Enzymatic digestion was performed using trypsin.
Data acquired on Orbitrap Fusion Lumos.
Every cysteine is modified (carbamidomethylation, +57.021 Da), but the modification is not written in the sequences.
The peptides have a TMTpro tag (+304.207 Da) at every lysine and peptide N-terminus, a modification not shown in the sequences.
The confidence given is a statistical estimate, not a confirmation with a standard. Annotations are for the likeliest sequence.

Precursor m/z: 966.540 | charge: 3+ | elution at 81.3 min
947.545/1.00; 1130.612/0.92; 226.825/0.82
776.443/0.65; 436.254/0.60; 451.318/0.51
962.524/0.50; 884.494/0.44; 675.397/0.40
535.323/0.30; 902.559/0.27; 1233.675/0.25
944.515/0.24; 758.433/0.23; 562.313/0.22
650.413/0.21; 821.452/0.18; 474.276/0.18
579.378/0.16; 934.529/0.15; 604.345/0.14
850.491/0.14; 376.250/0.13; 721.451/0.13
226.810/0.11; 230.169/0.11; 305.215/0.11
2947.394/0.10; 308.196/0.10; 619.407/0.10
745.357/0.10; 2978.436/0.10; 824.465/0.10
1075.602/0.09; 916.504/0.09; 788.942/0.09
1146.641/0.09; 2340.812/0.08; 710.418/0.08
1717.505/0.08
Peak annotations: 947.545 [y6], 1130.612 [b8], 776.443 [b5], 436.254 [PPIQ internal], 451.318 [y1], 962.524 [b6], 884.494 [y14^2], 675.397 [b4], 535.323 [PPIQV internal], 1233.675 [y9], 944.515 [b6-18], 758.433 [b5-18], 562.313 [b3], 650.413 [y3], 474.276 [y6^2], 579.378 [y2], 934.529 [a6], 604.345 [PAPPIQ internal], 850.491 [y5], 376.250 [b1], 721.451 [y4], 305.215 [whole tag], 308.196 [PPI internal], 1075.602 [y7], 1146.641 [y8]
Rank 1: AGEITWPAPPIQVSAQPQ[+0.9840]AAQK, 99%
Elemental formula: C119[13C]14H211N29[15N]4O38
Explained intensity: 77%
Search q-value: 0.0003
Order not shown by the fragments: G2-E3, P7-A8, P9-V13